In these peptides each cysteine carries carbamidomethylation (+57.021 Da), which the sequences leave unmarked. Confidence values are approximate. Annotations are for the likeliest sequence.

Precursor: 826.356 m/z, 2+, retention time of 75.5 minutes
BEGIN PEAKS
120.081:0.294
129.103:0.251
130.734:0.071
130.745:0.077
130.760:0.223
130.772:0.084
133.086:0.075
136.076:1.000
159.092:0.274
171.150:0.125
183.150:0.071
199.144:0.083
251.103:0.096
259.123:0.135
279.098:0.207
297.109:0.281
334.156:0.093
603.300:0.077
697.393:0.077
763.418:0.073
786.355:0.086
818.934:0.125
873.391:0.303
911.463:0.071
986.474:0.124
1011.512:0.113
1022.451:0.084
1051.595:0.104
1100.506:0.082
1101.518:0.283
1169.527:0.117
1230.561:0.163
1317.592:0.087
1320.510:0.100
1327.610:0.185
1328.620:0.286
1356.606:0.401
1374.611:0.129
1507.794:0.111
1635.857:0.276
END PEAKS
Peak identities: 297.109 y2; 786.355 y5; 873.391 y6; 986.474 y7; 1100.506 y8; 279.098 b2; 1022.451 b9; 1169.527 b10; 251.103 a2; 334.156 internal FW; 120.081 immonium F; 136.076 immonium Y; 159.092 immonium W
Match: YDGSENLSRFWYD (prob. 99%)
Chemical formula: C75H98N18O25
Intensity explained: 44%
Bond coverage: 8 of 12
Protein match: UBAP1-MVB12-associated (UMA)-domain containing protein 1 (UMAD1, C9J7I0)
Measured neutral mass: 1650.697 Da
Order not fixed by the main ion series: Y1-D2, G3-E5, Y12-D13

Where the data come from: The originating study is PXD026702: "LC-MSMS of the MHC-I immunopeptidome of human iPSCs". The sample is from Homo sapiens. Cell pellets lysed in detergent buffer, MHC-I complexes immunoprecipitated with W6/32 beads, acid-eluted, peptides desalted on C18 stage tips; nanoLC C18 (56 or 106 min gradient) on Q Exactive HF, positive mode, top-20 DDA. Recorded for this sample: strain: Fibro-iPSC; material: cells; treatment: untreated; extract: MHC class I immunoprecipitation (W6/32). There was no protease digestion in this experiment. Acquired on Q Exactive HF.